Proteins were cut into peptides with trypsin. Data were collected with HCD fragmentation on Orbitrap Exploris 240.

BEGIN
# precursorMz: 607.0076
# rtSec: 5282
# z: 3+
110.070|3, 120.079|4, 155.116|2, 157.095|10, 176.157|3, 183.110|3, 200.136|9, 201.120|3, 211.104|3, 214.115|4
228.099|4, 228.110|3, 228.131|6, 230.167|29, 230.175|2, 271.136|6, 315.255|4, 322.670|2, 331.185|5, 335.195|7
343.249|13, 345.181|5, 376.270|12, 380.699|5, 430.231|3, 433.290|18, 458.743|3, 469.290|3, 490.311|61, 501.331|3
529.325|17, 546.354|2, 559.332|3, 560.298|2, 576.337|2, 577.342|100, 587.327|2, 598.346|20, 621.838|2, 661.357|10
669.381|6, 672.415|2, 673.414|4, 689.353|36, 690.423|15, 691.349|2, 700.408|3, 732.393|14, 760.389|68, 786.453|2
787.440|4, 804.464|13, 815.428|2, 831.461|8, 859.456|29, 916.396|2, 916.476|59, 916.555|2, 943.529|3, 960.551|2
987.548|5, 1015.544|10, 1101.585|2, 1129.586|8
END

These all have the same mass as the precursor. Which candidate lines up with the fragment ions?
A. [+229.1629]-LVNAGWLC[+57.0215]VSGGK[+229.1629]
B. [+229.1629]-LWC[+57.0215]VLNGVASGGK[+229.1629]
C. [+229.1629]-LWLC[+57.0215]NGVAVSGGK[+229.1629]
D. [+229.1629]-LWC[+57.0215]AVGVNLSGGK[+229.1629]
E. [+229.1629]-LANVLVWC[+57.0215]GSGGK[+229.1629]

[+229.1629]-LWC[+57.0215]AVGVNLSGGK[+229.1629], listed as D. The counts of b and y ions that match are 6 for A, 9 for B, 7 for C, 15 for D and 5 for E.

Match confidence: 99%
Ions assigned: 376.27 y1 | 433.29 y2 | 490.31 y3 | 577.34 y4 | 690.42 y5 | 804.46 y6 | 960.55 y8 | 343.25 b1 | 529.33 b2 | 689.35 b3 | 760.39 b4 | 859.46 b5 | 916.48 b6 | 1015.54 b7 | 1129.59 b8 | 559.33 y4-H2O | 672.42 y5-H2O | 786.45 y6-H2O | 787.44 y6-NH3 | 943.53 y8-NH3 | 315.26 a1 | 501.33 a2 | 661.36 a3 | 732.39 a4 | 831.46 a5 | 987.55 a7 | 1101.59 a8 | 157.10 internal-VG | 183.11 internal-LS-H2O | 200.14 internal-NL-CO | 201.12 internal-LS | 214.12 internal-VN | 228.13 internal-NL | 271.14 internal-GVN | 230.17 whole tag